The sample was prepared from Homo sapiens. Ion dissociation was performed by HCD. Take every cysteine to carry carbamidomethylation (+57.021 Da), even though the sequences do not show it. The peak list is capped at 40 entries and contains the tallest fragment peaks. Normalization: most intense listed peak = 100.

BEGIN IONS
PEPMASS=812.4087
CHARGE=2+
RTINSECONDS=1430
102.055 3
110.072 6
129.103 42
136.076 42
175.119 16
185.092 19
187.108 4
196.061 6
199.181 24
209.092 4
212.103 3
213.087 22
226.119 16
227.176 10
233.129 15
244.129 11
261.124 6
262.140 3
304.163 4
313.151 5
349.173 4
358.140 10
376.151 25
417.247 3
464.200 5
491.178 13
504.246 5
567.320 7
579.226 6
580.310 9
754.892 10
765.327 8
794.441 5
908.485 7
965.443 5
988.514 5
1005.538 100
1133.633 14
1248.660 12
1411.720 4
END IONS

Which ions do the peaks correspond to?
102.055 immonium E; 136.076 immonium Y; 175.119 y1; 185.092 a2; 212.103 PN internal; 213.087 b2; 233.129 PY-CO internal; 244.129 DK internal; 261.124 PY internal; 304.163 y2; 313.151 PNT internal; 358.140 b3-H2O; 376.151 b3; 417.247 y3; 491.178 b4; 504.246 PYDK internal; 567.320 y9(2+); 580.310 y4; 754.892 y12(2+); 794.441 y6; 908.485 y7; 988.514 y8-NH3; 1005.538 y8; 1133.633 y9; 1248.660 y10; 1411.720 y11

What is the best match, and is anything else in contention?
- DPYDKPNTIYIER 0.99

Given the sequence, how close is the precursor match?
Calculation gives m/z 812.4043, hence an error of +5.4 ppm.

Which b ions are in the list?
b2, b3 and b4.

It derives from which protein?
Sortilin-related receptor (SORL1, Q92673), residues 256 to 268.

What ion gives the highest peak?
Ion y8 is the peak at m/z 1005.538: the last 8 residues (PNTIYIER), charge 1+.